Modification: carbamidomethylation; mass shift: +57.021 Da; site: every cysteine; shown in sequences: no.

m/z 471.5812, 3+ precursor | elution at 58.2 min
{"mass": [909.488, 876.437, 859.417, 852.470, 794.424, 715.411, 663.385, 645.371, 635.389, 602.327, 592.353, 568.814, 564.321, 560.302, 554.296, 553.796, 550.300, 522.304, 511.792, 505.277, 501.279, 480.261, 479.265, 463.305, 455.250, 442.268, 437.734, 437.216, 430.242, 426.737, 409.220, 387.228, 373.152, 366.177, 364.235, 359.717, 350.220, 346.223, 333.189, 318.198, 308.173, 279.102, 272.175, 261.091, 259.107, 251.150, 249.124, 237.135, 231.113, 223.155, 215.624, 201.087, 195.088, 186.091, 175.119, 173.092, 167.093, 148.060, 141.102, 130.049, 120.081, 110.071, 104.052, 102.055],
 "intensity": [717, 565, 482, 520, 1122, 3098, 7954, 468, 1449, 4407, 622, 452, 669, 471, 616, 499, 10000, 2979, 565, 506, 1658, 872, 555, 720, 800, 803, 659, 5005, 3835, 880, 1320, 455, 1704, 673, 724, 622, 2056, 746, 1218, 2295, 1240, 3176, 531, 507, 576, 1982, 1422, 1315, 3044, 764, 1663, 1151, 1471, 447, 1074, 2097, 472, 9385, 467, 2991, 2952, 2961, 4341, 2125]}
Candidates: {"EFNLGHLTAPTGR": "99%"}
Modified residues: none | Molecular formula: C62H97N19O19 | Monoisotopic mass: 1411.7208 Da | Error: +0.7 ppm | Intensity explained: 31% | Bonds covered: 10 of 12 | Protein match: NUP210 Ig-like domain-containing protein (TGME49_297745, S8GJZ6) | Position in protein: 2246-2258 | Precursor neutral mass: 1411.722 Da | Residues whose order the peaks leave open: E1-F2, T11-G12
Assignments: 102.055 a1+; 110.071 immonium H; 120.081 immonium F; 175.119 y1+; 215.624 y4++; 249.124 a2+; 259.107 b2-H2O+; 308.173 int(LGH); 333.189 y3+; 373.152 b3-H2O+; 409.220 int(GHLT); 426.737 y8++; 430.242 y4+; 455.250 y9++; 501.279 y5+; 511.792 y10++; 560.302 y11-NH3++; 568.814 y11++; 602.327 y6+; 715.411 y7+; 852.470 y8+; 909.488 y9+

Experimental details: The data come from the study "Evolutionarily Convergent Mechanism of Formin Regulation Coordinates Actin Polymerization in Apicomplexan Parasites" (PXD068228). The sample derives from Toxoplasma gondii ME49. Sample details: strain: ME49; extract: in-gel tryptic digest. Digested with trypsin. MS used: Orbitrap Eclipse.